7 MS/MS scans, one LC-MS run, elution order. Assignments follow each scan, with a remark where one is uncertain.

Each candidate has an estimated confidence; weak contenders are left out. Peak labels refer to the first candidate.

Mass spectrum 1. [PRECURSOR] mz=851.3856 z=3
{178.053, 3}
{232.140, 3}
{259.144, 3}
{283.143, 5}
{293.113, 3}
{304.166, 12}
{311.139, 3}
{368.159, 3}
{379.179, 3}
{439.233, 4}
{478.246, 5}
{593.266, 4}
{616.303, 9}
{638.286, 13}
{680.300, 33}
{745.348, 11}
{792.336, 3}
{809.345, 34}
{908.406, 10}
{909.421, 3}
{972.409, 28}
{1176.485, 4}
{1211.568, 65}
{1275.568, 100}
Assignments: no assignments
ID: unknown

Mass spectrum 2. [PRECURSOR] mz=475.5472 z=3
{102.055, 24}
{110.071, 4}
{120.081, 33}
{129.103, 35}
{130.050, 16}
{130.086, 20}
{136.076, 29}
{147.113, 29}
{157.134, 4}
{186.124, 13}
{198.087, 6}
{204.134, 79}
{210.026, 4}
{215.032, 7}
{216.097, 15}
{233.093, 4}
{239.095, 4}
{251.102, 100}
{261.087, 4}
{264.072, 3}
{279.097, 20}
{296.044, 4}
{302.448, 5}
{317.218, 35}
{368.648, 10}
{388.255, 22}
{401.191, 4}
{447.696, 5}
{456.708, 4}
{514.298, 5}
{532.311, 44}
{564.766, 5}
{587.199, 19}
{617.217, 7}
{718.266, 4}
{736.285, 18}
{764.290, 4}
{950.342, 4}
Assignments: 102.055 -> immonium E | 120.081 -> immonium F | 129.103 -> y1-H2O | 130.086 -> y1-NH3 | 136.076 -> immonium Y | 147.113 -> y1 | 186.124 -> y2-H2O | 198.087 -> int SQ-H2O | 204.134 -> y2 | 216.097 -> int SQ | 317.218 -> y3 | 388.255 -> y4 | 514.298 -> y6-H2O | 532.311 -> y6 | 617.217 -> b5 | 736.285 -> a6 | 764.290 -> b6 | 950.342 -> b8
ID: DYVSQFEGSALGK with an aluminium ion in place of three protons (+23.958 Da); the site is not settled
Chance of being right: 90%

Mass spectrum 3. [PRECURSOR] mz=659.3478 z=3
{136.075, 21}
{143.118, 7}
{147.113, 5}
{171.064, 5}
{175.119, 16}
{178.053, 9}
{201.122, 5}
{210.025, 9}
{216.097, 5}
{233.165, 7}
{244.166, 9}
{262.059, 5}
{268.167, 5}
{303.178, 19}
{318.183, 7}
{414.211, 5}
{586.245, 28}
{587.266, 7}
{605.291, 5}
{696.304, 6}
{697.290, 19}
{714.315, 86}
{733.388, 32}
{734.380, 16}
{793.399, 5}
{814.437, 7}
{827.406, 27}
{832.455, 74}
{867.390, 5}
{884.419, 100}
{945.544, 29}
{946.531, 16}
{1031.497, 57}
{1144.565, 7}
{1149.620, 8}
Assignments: 175.119 -> y1 | 303.178 -> y2 | 318.183 -> int AFV | 414.211 -> y3 | 696.304 -> y6-H2O | 697.290 -> y6-NH3 | 714.315 -> y6 | 733.388 -> b7 | 814.437 -> b8-H2O | 827.406 -> y7 | 832.455 -> b8 | 867.390 -> y8-NH3 | 884.419 -> y8 | 945.544 -> b9 | 1031.497 -> y9 | 1144.565 -> y10 | 1149.620 -> b11
ID: KVEGTAFVIFGIQDGE(-h2o)QR
Chance of being right: 55%
Competing matches: KVEGTAFVIFGIQD(-h2o)GEQR (35%)
Same sequence; the site is what is uncertain.

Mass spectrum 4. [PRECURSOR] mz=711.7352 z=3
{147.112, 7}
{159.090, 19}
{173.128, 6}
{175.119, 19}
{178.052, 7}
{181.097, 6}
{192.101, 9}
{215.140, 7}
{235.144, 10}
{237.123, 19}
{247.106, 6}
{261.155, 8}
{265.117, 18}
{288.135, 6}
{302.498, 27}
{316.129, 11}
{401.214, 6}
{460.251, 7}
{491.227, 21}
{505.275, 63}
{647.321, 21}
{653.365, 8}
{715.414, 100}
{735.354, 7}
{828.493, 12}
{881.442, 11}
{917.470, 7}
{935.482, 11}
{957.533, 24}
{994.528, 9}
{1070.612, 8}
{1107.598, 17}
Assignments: 147.112 -> y1 | 215.140 -> int TL | 237.123 -> a2 | 247.106 -> b2-H2O | 261.155 -> y3 | 265.117 -> b2 | 505.275 -> y5 | 653.365 -> b11²⁺ | 715.414 -> y7 | 735.354 -> b6 | 828.493 -> y8 | 917.470 -> b8-H2O | 935.482 -> b8 | 957.533 -> y9 | 1070.612 -> y10
ID: YTLNKN(deam)SLKIEIPLPFGGK
Chance of being right: 55%
Competing matches: YTLN(deam)KNSLKIEIPLPFGGK (40%)
Same sequence; the site is what is uncertain.

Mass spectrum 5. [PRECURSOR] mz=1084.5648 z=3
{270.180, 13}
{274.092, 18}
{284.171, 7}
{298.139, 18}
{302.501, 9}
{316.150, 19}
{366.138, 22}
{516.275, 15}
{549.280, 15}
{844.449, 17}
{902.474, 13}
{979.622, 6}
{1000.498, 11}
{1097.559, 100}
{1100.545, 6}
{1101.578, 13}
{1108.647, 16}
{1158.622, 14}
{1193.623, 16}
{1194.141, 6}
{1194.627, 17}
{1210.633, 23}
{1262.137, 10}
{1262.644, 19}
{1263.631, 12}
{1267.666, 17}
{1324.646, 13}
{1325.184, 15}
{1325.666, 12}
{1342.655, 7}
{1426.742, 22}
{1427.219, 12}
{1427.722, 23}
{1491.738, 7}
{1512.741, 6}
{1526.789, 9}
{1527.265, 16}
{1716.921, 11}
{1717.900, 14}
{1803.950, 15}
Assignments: 270.180 -> b3 | 284.171 -> y2 | 902.474 -> y16²⁺ | 1158.622 -> y21²⁺ | 1194.141 -> y22²⁺ | 1262.644 -> b24-H2O²⁺ | 1267.666 -> y23²⁺ | 1325.184 -> y24²⁺ | 1427.219 -> y26²⁺ | 1427.722 -> y26²⁺ iso1 | 1491.738 -> y27²⁺ | 1527.265 -> y28²⁺ | 1716.921 -> y15 | 1803.950 -> y16
ID: VVAEGFDFAN(deam)GINISPDGKYVYIAELLAHK
Chance of being right: 70%
Competing matches: VVAEGFDFANGIN(deam)ISPDGKYVYIAELLAHK (15%)
Same sequence; the site is what is uncertain.

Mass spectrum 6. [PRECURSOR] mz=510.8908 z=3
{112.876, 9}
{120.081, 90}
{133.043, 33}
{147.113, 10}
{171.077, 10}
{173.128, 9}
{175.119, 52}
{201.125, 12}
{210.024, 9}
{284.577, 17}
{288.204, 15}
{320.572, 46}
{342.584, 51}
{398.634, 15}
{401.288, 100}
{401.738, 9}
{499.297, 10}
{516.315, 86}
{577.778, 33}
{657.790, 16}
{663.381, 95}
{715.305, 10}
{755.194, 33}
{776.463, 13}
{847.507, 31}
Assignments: 120.081 -> immonium F | 133.043 -> immonium C(cam) | 175.119 -> y1 | 288.204 -> y2 | 401.288 -> y3 | 499.297 -> y4-NH3 | 516.315 -> y4 | 577.778 -> y10²⁺ | 657.790 -> y11²⁺ | 663.381 -> y5 | 715.305 -> y12²⁺ | 755.194 -> b7 | 776.463 -> y6 | 847.507 -> y7
ID: TDC(cam)PGDALFDLLR, carrying a calcium ion in place of two protons (+37.947 Da) at an undetermined site
Chance of being right: 90%

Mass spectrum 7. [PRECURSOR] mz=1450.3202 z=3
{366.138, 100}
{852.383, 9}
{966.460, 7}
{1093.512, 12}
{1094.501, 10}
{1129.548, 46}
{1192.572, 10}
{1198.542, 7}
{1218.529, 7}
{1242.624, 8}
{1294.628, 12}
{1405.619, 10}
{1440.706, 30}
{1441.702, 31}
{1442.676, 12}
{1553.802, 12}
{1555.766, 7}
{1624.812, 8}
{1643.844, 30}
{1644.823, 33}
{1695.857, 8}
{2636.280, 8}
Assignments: 852.383 -> y7 | 1093.512 -> y9 | 1192.572 -> y10 | 1405.619 -> b11 | 1440.706 -> y12 | 1441.702 -> y12 iso1 | 1553.802 -> y13 | 1624.812 -> y14 | 1695.857 -> y15
ID: N(deam)GNLQYDLHYWLGNEC(cam)SQDESGAAAIFTVQLDDYLNGR isolated at M+1
Chance of being right: 20%
Competing matches: N(deam)GNLQYDLHYWLGNEC(cam)SQ(deam)DESGAAAIFTVQLDDYLNGR (10%); N(deam)GNLQYDLHYWLGN(deam)EC(cam)SQDESGAAAIFTVQLDDYLNGR (10%)

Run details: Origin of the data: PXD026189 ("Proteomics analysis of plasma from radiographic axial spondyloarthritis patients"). Species sampled: Homo sapiens. Recorded for this sample: material: depleted plasma; treatment: adalimumab; clinical group: axial spondyloarthritis, responder. Peptides were produced with trypsin as the protease. Recorded on Q Exactive HF.